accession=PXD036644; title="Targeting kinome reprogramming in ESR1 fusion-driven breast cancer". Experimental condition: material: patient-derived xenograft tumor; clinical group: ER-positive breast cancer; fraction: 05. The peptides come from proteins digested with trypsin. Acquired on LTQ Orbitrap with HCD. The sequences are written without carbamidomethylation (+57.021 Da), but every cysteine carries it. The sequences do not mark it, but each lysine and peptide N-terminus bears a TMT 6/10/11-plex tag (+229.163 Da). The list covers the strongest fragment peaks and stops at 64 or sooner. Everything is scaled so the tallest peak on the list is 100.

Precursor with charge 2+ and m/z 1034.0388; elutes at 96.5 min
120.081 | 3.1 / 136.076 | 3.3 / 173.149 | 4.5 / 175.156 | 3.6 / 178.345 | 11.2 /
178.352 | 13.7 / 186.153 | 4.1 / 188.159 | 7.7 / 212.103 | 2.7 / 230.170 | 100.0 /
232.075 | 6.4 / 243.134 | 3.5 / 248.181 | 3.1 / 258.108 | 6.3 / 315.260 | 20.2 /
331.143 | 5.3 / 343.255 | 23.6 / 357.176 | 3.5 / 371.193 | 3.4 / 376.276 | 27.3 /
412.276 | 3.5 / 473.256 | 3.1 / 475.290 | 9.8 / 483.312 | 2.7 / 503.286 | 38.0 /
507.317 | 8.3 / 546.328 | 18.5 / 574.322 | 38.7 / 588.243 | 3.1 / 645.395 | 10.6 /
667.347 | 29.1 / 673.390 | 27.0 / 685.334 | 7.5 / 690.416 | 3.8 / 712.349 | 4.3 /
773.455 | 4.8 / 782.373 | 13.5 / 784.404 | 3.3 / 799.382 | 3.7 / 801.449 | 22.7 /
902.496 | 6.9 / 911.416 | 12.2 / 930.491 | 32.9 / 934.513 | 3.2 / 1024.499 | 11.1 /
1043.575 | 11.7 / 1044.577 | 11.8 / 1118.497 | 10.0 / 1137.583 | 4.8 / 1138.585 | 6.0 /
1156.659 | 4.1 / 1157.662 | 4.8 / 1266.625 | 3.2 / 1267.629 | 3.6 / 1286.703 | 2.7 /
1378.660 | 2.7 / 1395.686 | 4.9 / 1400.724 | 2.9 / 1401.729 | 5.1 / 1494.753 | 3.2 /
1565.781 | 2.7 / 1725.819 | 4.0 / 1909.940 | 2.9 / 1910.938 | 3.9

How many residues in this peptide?
The peptide has 13 residues.

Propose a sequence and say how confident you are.
ICAVQEIIEDCMK
Confidence: 99%

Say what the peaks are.
- intact tag, 230.170
- int. CA, 232.075
- int. EI, 243.134
- int. QE, 258.108
- a_1, 315.260
- int. CAV, 331.143
- b_1, 343.255
- int. VQE, 357.176
- int. QEI, 371.193
- y_1, 376.276
- a_2, 475.290
- b_2, 503.286
- y_2, 507.317
- a_3, 546.328
- b_3, 574.322
- a_4, 645.395
- y_3, 667.347
- b_4, 673.390
- a_5, 773.455
- y_4, 782.373
- b_5, 801.449
- a_6, 902.496
- y_5, 911.416
- b_6, 930.491
- y_6, 1024.499
- b_7, 1043.575
- b_7 isotope, 1044.577
- y_7, 1137.583
- y_7 isotope, 1138.585
- b_8, 1156.659
- b_8 isotope, 1157.662
- y_8, 1266.625
- y_8 isotope, 1267.629
- b_10, 1400.724